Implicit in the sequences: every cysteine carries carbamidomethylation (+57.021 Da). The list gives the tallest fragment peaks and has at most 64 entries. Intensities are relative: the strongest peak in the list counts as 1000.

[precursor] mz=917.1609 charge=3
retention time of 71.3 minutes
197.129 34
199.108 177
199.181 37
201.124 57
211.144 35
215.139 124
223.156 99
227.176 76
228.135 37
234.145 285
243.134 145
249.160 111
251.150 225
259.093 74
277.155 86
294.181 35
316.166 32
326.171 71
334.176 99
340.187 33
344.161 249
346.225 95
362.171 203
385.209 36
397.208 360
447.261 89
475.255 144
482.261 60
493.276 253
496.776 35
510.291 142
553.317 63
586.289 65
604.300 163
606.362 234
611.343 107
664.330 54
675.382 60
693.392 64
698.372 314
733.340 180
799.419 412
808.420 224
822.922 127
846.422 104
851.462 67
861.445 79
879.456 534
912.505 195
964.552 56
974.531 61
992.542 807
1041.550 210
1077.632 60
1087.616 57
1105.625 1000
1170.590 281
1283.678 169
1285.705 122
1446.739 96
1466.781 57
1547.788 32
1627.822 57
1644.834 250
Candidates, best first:
1. HLLEISDALLPTYLEEITSTLYSK (0.99)
Molecular formula: C126H201N27O41 | Calculated mass: 2748.4473 Da | Explained intensity: 93% | Bonds covered: 20 of 23 | Organism: Aliivibrio salmonicida | Observed mass: 2748.461 Da
Assignments: b10 (1105.63), b9 (992.54), b8 (879.46), y7 (799.42), y3 (397.21), y6 (698.37), y2 (234.15), y10 (1170.59), b4 (493.28), y14 (1644.83), internal-PTY-H2O (344.16), b5 (606.36), b2 (251.15), b7 (808.42), y9 (1041.55), internal-PTY (362.17), y8 (912.51), internal-PTYLEE (733.34), y3(2+) (199.11), y11 (1283.68), internal-PTYLE (604.30), internal-LE (243.13), internal-LPTY (475.26), y4 (510.29), y14(2+) (822.92), internal-IT (215.14), b12-H2O (1285.71), internal-YL-CO (249.16), y5 (611.34), a2 (223.16), y12 (1446.74), b3-H2O (346.23), internal-YL (277.16), b8-H2O (861.45), internal-LL (227.18), internal-EE (259.09), a8 (851.46), b6 (693.39), b10(2+) (553.32), b9-H2O (974.53), b6-H2O (675.38), a10 (1077.63), internal-IS (201.12), b10-H2O (1087.62), b13 (1466.78), y14-NH3 (1627.82), a9 (964.55), internal-LL-CO (199.18), internal-LP (211.14), b9(2+) (496.78), internal-IT-H2O (197.13), y13 (1547.79)

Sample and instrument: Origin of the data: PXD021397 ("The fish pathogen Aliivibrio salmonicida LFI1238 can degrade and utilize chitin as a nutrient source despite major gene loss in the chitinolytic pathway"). In terms of species, the sample is from Aliivibrio salmonicida LFI1238. Sample conditions: strain: LFI1238; medium: minimal medium with 1% beta-chitin as sole carbon source; time: mid-exponential phase. Digestion was done with trypsin. Data were collected with HCD fragmentation on Q Exactive.